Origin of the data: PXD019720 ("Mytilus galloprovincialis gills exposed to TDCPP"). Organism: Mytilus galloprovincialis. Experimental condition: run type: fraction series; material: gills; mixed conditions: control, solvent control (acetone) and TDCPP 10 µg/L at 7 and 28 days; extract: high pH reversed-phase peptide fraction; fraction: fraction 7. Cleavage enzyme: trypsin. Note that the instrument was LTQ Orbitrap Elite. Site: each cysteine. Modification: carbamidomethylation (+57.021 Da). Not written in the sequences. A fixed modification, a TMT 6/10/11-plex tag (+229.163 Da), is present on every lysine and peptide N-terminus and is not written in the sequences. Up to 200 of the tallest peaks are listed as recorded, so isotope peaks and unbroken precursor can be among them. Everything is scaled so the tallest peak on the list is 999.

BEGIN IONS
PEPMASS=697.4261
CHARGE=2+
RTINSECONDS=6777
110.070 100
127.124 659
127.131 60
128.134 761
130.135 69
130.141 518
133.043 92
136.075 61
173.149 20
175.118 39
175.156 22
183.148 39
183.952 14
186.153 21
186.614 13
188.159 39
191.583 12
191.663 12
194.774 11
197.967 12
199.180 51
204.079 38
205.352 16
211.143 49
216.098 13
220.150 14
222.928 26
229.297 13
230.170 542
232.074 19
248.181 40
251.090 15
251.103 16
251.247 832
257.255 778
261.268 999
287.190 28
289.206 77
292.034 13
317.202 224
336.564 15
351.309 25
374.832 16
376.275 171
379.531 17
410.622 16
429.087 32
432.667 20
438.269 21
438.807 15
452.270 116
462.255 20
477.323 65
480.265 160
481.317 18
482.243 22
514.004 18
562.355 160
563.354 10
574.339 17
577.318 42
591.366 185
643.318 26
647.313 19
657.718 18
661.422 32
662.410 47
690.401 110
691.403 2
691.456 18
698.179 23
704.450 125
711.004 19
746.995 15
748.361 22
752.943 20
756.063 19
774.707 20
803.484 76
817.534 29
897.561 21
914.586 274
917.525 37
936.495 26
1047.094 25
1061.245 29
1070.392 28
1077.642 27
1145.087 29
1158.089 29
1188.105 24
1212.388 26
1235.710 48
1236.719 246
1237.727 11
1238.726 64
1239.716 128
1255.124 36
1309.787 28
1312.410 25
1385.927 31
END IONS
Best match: SYPLLNTK
How sure: 99%
PTMs: only the fixed ones; Molecular formula: C59[13C]8H110N12[15N]2O17; Theoretical neutral mass: 1392.8382 Da; Precursor error: -0.4 ppm; Intensity explained: 48%; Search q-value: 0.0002; From protein: 116 kDa U5 small nuclear ribonucleoprotein component (MGAL_10B004297, A0A8B6CI49); Location: 618-625; Measured neutral mass: 1392.838 Da; Stretches of unproven order: none
Peak annotations:
  127.12 reporter
  127.13 reporter
  128.13 reporter
  130.14 reporter
  130.14 reporter
  136.08 imm Y
  230.17 whole tag
  289.21 a1
  317.20 b1
  376.28 y1
  438.27 int PLLN
  452.27 a2
  462.26 b2-18
  477.32 y2
  480.27 b2
  574.34 y3-17
  577.32 b3
  591.37 y3
  662.41 a4
  690.40 b4
  691.40 b4 M+1
  704.45 y4
  803.48 b5
  817.53 y5
  897.56 y6-17
  914.59 y6
  917.53 b6
  1077.64 y7